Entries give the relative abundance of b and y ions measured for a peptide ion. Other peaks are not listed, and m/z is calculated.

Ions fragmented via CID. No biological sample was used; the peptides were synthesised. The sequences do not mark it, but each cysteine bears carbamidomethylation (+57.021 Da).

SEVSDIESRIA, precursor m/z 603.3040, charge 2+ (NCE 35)
203.139 50 y2
217.082 100 b2
316.150 50 b3
359.240 50 y3
403.182 40 b4
446.272 150 y4
495.267 130 y9++
502.238 989 b9++
518.209 30 b5
558.780 999 b10++
559.788 220 y10++
575.315 160 y5
631.293 110 b6
688.399 70 y6
760.336 50 b7
803.426 50 y7
847.368 10 b8
890.458 90 y8
989.526 130 y9
1003.469 480 b9
1118.569 20 y10

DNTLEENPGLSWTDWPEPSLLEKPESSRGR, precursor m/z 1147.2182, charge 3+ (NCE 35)
394.704 20 y7++
444.209 10 b4
458.752 30 y8++
523.273 20 y9++
562.306 20 y5
579.815 40 y10++
636.357 10 y11++
702.294 10 b6
728.399 250 y13++
788.401 30 y7
792.921 40 y14++
816.337 20 b7
841.447 230 y15++
913.390 20 b8
916.496 50 y8
934.487 999 y16++
970.411 10 b9
992.000 30 y17++
1042.524 80 y18++
1045.538 20 y9
1083.495 60 b10
1135.564 70 y19++
1170.527 30 b11
1179.080 150 y20++
1235.622 40 y21++
1264.132 60 y22++
1312.659 500 y23++
1356.607 20 b12
1369.680 190 y24++
1434.202 180 y25++
1439.675 10 b25++
1455.791 20 y13
1457.654 10 b13
1483.191 10 b26++
1498.723 160 y26++
1572.681 50 b14
1605.789 30 y28++
1633.268 10 b29++
1758.761 20 b15
1867.966 30 y16
1984.856 10 b17

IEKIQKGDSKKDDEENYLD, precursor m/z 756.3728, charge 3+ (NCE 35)
456.761 54 b8++
484.313 54 b4
564.325 27 b10++
612.372 27 b5
628.372 27 b11++
653.278 54 y5
678.302 108 y11++
685.886 54 b12++
743.399 54 b13++
807.920 81 b14++
872.442 135 b15++
912.515 108 b8
929.463 243 b16++
948.945 108 y16++
1010.995 999 b17++
1012.374 162 y8
1012.992 216 y17++
1067.537 135 b18++

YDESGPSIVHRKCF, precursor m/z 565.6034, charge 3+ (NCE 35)
279.098 140 b2
408.140 40 b3
423.724 10 y6++
480.266 20 y7++
495.172 40 b4
523.782 50 y8++
543.249 20 b10++
552.194 10 b5
572.308 30 y9++
600.819 230 y10++
644.335 270 y11++
649.246 20 b6
685.347 10 b12++
708.856 999 y12++
747.372 30 y5
765.362 50 b13++
766.370 420 y13++
846.440 10 y6

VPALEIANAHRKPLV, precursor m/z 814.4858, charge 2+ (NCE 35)
268.166 20 b3
328.223 160 y3
381.250 50 b4
410.761 150 y7++
456.318 230 y4
467.783 20 y8++
503.301 20 y9++
508.780 20 b10++
510.292 130 b5
559.843 70 y10++
586.830 140 b11++
612.419 619 y5
623.376 130 b6
624.365 100 y11++
650.878 569 b12++
680.907 140 y12++
694.413 100 b7
699.404 130 b13++
716.425 270 y13++
749.478 480 y6
755.946 809 b14++
764.952 999 y14++
820.515 90 y7
879.493 80 b9
934.558 400 y8
1005.595 539 y9
1016.552 330 b10
1118.679 350 y10
1172.653 450 b11
1247.722 160 y11
1300.748 679 b12
1360.806 30 y12
1431.843 60 y13

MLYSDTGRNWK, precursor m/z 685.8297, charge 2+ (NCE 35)
245.132 140 b2
330.682 10 y5++
333.192 50 y2
381.206 80 y6++
408.195 130 b3
438.720 20 y7++
447.235 50 y3
482.236 90 y8++
495.227 30 b4
563.767 999 y9++
603.336 40 y4
610.254 170 b5
612.777 40 b10++
620.309 270 y10++
660.358 140 y5
711.302 20 b6
761.405 729 y6
876.432 220 y7
924.424 80 b8
963.464 440 y8
1038.467 150 b9
1126.528 390 y9
1224.547 180 b10
1239.612 30 y10

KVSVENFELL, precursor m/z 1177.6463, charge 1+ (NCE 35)
543.314 70 b5
657.357 40 b6
764.383 10 y6
804.425 160 b7
933.468 400 b8
950.483 10 y8
1046.552 999 b9
1049.551 10 y9